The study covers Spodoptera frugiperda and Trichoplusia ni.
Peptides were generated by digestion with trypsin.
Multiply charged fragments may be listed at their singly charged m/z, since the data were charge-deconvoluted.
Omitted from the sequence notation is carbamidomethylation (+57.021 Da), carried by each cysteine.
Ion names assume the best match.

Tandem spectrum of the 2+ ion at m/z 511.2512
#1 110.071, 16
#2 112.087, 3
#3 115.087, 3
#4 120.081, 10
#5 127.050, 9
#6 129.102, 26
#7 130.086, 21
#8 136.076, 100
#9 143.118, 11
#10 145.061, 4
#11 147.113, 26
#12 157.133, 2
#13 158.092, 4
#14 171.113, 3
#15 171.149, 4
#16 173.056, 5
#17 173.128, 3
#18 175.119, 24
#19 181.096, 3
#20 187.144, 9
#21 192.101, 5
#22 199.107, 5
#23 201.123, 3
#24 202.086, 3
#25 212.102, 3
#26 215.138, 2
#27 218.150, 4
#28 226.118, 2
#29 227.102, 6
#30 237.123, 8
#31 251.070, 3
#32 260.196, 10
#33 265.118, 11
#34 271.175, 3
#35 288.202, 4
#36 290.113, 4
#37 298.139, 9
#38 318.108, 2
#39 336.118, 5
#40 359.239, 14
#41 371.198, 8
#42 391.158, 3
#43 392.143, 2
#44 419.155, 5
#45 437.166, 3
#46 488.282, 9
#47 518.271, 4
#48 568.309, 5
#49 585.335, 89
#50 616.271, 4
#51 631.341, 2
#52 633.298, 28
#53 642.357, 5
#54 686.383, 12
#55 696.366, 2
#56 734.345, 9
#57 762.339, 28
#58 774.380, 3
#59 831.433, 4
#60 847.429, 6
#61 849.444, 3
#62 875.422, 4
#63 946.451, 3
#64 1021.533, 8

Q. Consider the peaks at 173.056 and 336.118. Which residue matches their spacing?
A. It works out to 163.062, which fits tyrosine (Y) (residue mass 163.063).

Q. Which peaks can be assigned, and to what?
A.
112.087: Imm-R-NH3
136.076: Imm-Y
145.061: a2
158.092: y1-NH3
171.113: int. TP-CO
173.056: b2
175.119: y1
181.096: int. TP-H2O
199.107: int. TP
227.102: int. PE
237.123: int. YT-CO
265.118: int. YT
271.175: y2-NH3
288.202: y2
298.139: int. PEA
318.108: b3-H2O
336.118: b3
359.239: y3
419.155: b4-H2O
437.166: b4
488.282: y4
568.309: y5-NH3
585.335: y5
686.383: y6
831.433: y7-H2O
849.444: y7

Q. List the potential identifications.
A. GDYTPEALR (very high, 99%)

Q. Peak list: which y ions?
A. y1, y2, y3, y4, y5, y6 and y7.

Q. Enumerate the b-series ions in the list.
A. b2, b3 and b4.